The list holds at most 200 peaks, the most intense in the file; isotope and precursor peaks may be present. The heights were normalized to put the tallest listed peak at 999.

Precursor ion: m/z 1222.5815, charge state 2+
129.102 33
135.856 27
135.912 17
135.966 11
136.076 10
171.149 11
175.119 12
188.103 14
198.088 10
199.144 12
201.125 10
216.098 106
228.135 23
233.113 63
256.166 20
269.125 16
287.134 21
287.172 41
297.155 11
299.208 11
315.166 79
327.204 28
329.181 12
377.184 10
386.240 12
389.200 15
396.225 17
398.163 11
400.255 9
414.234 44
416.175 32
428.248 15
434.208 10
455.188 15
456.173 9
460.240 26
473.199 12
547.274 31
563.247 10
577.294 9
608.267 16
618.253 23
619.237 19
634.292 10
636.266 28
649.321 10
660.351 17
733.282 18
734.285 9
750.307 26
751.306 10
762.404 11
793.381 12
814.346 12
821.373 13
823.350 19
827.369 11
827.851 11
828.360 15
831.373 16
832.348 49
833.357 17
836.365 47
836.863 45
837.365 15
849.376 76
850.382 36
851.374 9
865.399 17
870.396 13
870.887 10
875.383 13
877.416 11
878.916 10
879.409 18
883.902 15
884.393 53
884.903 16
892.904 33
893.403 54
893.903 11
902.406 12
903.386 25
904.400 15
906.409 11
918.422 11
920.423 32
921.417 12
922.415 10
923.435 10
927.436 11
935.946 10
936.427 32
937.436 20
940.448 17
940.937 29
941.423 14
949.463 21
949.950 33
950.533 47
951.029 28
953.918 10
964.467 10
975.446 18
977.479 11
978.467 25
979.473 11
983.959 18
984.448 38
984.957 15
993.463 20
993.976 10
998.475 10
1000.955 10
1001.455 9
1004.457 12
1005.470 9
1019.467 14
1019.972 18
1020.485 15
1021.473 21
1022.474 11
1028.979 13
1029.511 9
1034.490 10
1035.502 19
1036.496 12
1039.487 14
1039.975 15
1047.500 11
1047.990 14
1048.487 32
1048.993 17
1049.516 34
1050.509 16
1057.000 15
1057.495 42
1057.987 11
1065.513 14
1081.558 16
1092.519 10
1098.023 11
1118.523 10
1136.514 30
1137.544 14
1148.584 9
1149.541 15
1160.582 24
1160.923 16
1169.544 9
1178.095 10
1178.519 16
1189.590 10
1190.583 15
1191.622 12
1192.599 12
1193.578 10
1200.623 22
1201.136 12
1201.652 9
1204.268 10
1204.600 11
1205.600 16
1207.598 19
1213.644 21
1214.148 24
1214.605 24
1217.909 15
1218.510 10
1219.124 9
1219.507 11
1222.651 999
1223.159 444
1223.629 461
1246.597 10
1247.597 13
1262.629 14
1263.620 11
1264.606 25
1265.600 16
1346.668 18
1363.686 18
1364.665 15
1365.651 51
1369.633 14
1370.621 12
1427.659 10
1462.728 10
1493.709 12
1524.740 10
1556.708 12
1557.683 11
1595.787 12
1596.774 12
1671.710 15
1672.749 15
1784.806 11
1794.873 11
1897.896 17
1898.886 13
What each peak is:
y2 +VD: 233.113
y4 +GV: 389.200
y5 +A: 460.240
y6 +S: 547.274
y7 +L: 660.351
y14: 1524.740
y15 +A: 1595.787
b2 +NT: 216.098
b3 +A: 287.134
b4 +E: 416.175
b5 +G: 473.199
b6 +Y: 636.266
b7 +N: 750.307
b8 +V: 849.376
b9 +A: 920.423
b10 +T: 1021.473
b12 +DK: 1264.606
b13 +Y: 1427.659
b14 +E: 1556.708
b15 +D: 1671.710
b15^2: 836.365
b16 +L: 1784.806
b16^2: 892.904
b17 +L: 1897.896
b17^2: 949.463
b20^2 +SAG: 1057.000
y18-H2O^2: 977.479
b2-H2O: 198.088
b3-H2O: 269.125
b4-H2O: 398.163
b5-H2O: 455.188
b5-NH3: 456.173
b6-H2O: 618.253
b6-NH3: 619.237
b7-NH3: 733.282
b8-H2O: 831.373
b8-NH3: 832.348
b9-H2O: 902.406
b9-NH3: 903.386
b12-H2O: 1246.597
b15-H2O^2: 827.369
b15-NH3^2: 827.851
b16-H2O^2: 883.902
b16-NH3^2: 884.393
b17-H2O^2: 940.448
b17-NH3^2: 940.937
b18-H2O^2: 983.959
b18-NH3^2: 984.448
b19-H2O^2: 1019.467
b20-NH3^2: 1048.487
b21-NH3^2: 1098.023
a2: 188.103
a6: 608.267
a10: 993.463
int(VV-CO): 171.149
int(VV): 199.144
int(LS): 201.125
int(AGV): 228.135
int(GVV): 256.166
int(SAGV): 315.166
int(AGVV): 327.204
int(LSAG): 329.181
int(YNV): 377.184
imm Y: 136.076
b7-NH3 iso1: 734.285
b7 iso1: 751.306
b8-NH3 iso1: 833.357
b15^2 iso1: 836.863
b15^2 iso2: 837.365
b8 iso1: 850.382
b16^2 iso1: 893.403
b16^2 iso2: 893.903
b18-NH3^2 iso1: 984.957
b19-H2O^2 iso1: 1019.972
b10 iso1: 1022.474
b20-NH3^2 iso1: 1048.993
b12-H2O iso1: 1247.597
b12 iso1: 1265.600
b17 iso1: 1898.886
Possible peptides:
- NTAEGYNVATDKYEDLLSAGVVD, 99%
Mods: none; Molecular formula: C105H162N26O41; Calculated mass: 2443.1391 Da; Bonds covered: 19 of 22; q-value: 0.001; Protein: Chaperonin GroEL (groEL, B2UKV8); Residues: 472-494; Species: Akkermansia muciniphila; Termini: one end was not made by the enzyme

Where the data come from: The sample originates from Akkermansia muciniphila ATCC BAA-835. The sample: strain: MucT (ATCC BAA-835); material: cells; medium: basal medium; treatment: vehicle control; time: 12 h. The proteins underwent trypsin digestion. MS2 spectra: HCD, acquired on Orbitrap Exploris 480.